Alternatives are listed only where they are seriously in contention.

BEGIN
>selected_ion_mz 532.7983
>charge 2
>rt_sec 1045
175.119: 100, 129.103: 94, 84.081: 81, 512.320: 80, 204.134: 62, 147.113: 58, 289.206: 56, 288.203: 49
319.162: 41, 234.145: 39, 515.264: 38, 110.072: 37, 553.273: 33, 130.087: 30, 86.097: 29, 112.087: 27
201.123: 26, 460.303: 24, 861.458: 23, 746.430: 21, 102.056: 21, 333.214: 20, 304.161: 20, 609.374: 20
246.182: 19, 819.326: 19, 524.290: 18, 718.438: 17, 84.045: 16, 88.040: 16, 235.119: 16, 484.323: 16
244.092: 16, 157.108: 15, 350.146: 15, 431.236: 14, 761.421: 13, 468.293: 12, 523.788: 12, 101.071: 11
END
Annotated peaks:
- E-H2O immonium, 84.05
- K-NH3 immonium, 84.08
- L/I immonium, 86.10
- E immonium, 102.06
- H immonium, 110.07
- R-NH3 immonium, 112.09
- y1-H2O, 129.10
- y1-NH3, 130.09
- y1, 147.11
- y2, 204.13
- y3, 319.16
- int(PHN[+0.9840]), 350.15
- b7^2, 431.24
- a4, 484.32
- b4, 512.32
- parent-H2O^2, 523.79
- y5, 553.27
- b5, 609.37
- a6, 718.44
- b6, 746.43
- b7, 861.46
Match: RILEPHN[+0.9840]GK 0.99
Mods: deamidation on N7 | Molecular formula: C46H77N15O14 | Theoretical neutral mass: 1063.5774 Da | Precursor error: +4.3 ppm | Intensity explained: 59% | Bond coverage: 5 of 8 | Taxon: Homo sapiens | Residues the ladder does not order: R1-E4

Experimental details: The sample under study is from Homo sapiens. The sample: material: cell line; strain: OVSAHO. Protein digestion was performed with trypsin. Fragmented using HCD.